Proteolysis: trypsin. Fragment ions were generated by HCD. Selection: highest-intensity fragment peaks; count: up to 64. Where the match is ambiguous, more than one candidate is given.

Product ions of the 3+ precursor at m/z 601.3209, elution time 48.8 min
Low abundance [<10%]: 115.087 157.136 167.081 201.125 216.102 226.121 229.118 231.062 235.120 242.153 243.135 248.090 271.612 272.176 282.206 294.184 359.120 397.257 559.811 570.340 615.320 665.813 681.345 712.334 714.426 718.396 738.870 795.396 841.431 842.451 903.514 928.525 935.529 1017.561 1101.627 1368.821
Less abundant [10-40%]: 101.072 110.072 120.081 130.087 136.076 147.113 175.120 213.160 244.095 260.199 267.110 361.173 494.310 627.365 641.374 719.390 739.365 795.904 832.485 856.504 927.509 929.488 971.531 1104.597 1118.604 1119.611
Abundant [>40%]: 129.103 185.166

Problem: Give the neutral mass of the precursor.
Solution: Using (m/z − 1.00728) × 3, the mass is 1800.941 Da.

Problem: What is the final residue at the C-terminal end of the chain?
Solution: Lysine [K].

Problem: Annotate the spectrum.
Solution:
147.113  y1 +K
260.199  y2 +I
397.257  y3 +H
494.310  y4 +P
641.374  y5 +F
856.504  y7 +SK
971.531  y8 +N[Deamidated]
1118.604  y9 +F
559.811  y9^2+
681.345  y11^2+ +DQ
738.870  y12^2+ +D
795.396  y13^2+ +I
213.160  b2 +LV
129.103  y1-H2O
130.087  y1-NH3
615.320  y10-NH3^2+
185.166  a2
201.125  int. ID-CO
229.118  int. ID
231.062  int. DD
235.120  int. PH
244.095  int. DQ
359.120  int. DDQ
101.072  imm(Q)
110.072  imm(H)
120.081  imm(F)
795.904  y13^2+ iso1
1119.611  y9 iso1

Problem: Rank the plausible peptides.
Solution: LVIDDQFN[Deamidated]SKFPHIK (prob. 99%)

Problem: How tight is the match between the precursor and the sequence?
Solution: From the calculated m/z, 601.3210, an error of -0.1 ppm follows.

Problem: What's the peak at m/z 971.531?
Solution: The ion y8 accounts for m/z 971.531: the last 8 residues (NSKFPHIK), charge 1+.